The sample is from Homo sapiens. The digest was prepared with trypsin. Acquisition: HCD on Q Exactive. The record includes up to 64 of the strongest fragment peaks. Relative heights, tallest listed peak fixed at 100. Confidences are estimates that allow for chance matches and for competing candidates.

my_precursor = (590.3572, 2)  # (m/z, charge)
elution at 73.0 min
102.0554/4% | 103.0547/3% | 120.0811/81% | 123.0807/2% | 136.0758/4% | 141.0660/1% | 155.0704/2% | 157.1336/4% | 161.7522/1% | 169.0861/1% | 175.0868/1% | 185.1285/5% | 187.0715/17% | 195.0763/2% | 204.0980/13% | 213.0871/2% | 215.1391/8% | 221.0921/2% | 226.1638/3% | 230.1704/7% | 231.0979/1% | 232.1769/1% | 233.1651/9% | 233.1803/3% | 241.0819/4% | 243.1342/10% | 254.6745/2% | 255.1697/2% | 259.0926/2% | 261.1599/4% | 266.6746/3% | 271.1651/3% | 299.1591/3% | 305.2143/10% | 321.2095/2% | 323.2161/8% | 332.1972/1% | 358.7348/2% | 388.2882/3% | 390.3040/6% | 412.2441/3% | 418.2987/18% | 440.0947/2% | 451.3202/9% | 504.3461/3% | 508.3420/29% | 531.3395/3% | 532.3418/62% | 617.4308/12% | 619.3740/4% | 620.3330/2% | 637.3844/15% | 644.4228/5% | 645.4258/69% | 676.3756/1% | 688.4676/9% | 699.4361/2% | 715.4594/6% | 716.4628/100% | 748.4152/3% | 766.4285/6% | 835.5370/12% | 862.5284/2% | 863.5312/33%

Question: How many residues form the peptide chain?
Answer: 8 residues.

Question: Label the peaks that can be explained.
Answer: imm(F) = 120.08 | internal LA-CO = 157.13 | internal LA = 185.13 | y2-NH3 = 187.07 | y2 = 204.10 | internal FI-CO = 233.17 | internal FI = 261.16 | intact tag = 305.21 | internal LAF = 332.20 | a1 = 390.30 | b1 = 418.30 | a2 = 504.35 | b2 = 532.34 | a3 = 617.43 | b3 = 645.43 | a4 = 688.47 | b4-NH3 = 699.44 | b4 = 716.46 | a5 = 835.54 | b5 = 863.53

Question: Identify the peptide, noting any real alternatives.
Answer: [TMTpro]-LNLAFIAN
Certainty: 98%

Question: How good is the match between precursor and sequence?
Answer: m/z calculated: 590.3565. Resulting error: +1.2 ppm.

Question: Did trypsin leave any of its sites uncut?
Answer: Missed sites: 0.

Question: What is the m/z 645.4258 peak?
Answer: The peak at m/z 645.4258 belongs to b3, i.e. the first 3 residues (LNL), charge 1+.